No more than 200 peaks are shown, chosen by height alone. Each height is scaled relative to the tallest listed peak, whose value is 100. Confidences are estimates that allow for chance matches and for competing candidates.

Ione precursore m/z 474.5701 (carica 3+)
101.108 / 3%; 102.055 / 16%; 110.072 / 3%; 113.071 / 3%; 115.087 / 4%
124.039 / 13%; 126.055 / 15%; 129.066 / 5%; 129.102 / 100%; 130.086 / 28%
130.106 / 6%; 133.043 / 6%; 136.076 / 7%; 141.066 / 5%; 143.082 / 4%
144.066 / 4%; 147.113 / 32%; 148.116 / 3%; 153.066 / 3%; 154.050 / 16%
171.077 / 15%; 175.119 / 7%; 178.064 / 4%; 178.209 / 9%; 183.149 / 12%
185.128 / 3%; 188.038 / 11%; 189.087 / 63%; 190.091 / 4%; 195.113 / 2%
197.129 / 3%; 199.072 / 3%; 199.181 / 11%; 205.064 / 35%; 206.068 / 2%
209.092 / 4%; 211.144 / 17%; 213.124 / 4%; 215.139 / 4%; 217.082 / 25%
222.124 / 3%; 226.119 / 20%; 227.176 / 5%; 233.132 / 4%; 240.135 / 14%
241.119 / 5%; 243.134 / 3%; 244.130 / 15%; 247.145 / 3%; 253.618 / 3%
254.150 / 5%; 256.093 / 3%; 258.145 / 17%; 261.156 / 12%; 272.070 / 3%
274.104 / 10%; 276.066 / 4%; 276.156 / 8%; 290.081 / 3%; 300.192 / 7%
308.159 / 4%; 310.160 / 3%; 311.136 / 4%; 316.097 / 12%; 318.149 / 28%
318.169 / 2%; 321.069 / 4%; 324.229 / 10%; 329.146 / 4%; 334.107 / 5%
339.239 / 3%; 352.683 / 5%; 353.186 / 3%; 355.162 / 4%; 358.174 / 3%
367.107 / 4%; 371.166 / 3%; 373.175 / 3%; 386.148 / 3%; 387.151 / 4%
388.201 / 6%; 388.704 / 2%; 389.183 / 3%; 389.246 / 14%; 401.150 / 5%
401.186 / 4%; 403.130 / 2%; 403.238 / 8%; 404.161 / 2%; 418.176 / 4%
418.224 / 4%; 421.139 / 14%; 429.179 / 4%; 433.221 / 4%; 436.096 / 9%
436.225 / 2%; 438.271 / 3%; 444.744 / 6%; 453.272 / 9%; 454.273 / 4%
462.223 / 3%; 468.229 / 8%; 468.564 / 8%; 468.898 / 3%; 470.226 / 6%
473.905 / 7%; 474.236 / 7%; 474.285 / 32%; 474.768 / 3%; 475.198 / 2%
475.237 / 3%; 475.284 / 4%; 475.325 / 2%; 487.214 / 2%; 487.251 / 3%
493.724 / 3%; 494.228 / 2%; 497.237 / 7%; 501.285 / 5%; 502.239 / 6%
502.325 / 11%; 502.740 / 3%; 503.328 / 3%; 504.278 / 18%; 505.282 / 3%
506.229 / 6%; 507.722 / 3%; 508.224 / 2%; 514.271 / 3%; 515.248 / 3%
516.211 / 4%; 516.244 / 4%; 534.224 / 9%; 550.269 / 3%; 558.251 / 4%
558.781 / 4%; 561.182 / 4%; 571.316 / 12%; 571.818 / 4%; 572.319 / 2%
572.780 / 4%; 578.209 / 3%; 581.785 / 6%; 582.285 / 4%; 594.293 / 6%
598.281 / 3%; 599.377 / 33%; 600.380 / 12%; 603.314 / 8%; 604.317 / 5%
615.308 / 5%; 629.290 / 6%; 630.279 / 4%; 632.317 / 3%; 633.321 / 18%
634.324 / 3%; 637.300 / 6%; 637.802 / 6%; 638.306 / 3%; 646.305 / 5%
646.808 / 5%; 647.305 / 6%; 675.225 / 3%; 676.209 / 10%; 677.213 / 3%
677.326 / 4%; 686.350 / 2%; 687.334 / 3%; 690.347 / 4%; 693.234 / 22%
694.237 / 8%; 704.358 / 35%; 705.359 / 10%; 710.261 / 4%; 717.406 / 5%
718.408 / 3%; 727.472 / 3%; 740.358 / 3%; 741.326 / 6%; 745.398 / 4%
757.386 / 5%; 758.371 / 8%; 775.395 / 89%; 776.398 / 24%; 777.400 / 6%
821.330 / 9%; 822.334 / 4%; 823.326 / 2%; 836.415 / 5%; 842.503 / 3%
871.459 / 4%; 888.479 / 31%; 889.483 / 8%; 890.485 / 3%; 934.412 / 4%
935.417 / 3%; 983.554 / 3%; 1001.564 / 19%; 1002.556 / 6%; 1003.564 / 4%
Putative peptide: SEGM[Oxidation]LIAAEDKNK - 99%
Mods: oxidation on M4
Theoretical neutral mass: 1420.6868 Da
Precursor error: +1.2 ppm
Bond coverage: 10 of 12
Order not shown by the fragments: S1-E2, D10-K11
Fragment ions:
| m/z | ion |
|---|---|
| 101.108 | imm K |
| 102.055 | imm E |
| 115.087 | int. AA-CO |
| 129.102 | y1-H2O |
| 130.086 | y1-NH3 |
| 130.106 | y1-H2O M+1 |
| 143.082 | int. AA |
| 147.113 | y1 |
| 148.116 | y1 M+1 |
| 185.128 | int. IA |
| 189.087 | a2 |
| 190.091 | a2 M+1 |
| 199.072 | b2-H2O |
| 199.181 | int. LI-CO |
| 205.064 | int. GM[Oxidation] |
| 206.068 | int. GM[Oxidation] M+1 |
| 217.082 | b2 |
| 227.176 | int. LI |
| 244.130 | y2-NH3 |
| 256.093 | b3-H2O |
| 261.156 | y2 |
| 274.104 | b3 |
| 308.159 | y5-H2O^2+ |
| 316.097 | int. EGM[Oxidation]-H2O |
| 318.149 | int. GM[Oxidation]L |
| 334.107 | int. EGM[Oxidation] |
| 352.683 | y6^2+ |
| 353.186 | y6^2+ M+1 |
| 355.162 | int. EDK-H2O |
| 358.174 | int. DKN |
| 373.175 | int. EDK |
| 387.151 | int. AAED |
| 388.201 | y7^2+ |
| 388.704 | y7^2+ M+1 |
| 403.130 | b4-H2O |
| 421.139 | b4 |
| 444.744 | y8^2+ |
| 470.226 | b5-CH4SO |
| 487.214 | int. EDKN |
| 487.251 | y4-NH3 |
| 501.285 | y9^2+ |
| 504.278 | y4 |
| 505.282 | y4 M+1 |
| 506.229 | a5 |
| 516.211 | b5-H2O |
| 534.224 | b5 |
| 571.316 | y11-CH4SO^2+ |
| 571.818 | y11-CH4SO^2+ M+1 |
| 572.319 | y11-CH4SO^2+ M+2 |
| 603.314 | y11^2+ |
| 615.308 | y5-H2O |
| 633.321 | y5 |
| 634.324 | y5 M+1 |
| 647.305 | b6 |
| 686.350 | y6-H2O |
| 687.334 | y6-NH3 |
| 704.358 | y6 |
| 705.359 | y6 M+1 |
| 757.386 | y7-H2O |
| 758.371 | y7-NH3 |
| 775.395 | y7 |
| 776.398 | y7 M+1 |
| 777.400 | y7 M+2 |
| 871.459 | y8-NH3 |
| 888.479 | y8 |
| 889.483 | y8 M+1 |
| 890.485 | y8 M+2 |
| 983.554 | y9-H2O |
| 1001.564 | y9 |
| 1002.556 | y9 M+1 |
| 1003.564 | y9 M+2 |

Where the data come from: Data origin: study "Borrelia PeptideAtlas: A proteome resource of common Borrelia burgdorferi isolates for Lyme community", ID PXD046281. Biological source: Borreliella burgdorferi. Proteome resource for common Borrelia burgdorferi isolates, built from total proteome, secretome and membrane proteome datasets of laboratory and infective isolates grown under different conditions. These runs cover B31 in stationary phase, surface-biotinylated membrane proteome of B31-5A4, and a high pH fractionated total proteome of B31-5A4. Conditions of this sample: run type: fraction series; strain: B31-5A4; extract: total proteome, high pH reversed-phase fractionation; fraction: fraction 6.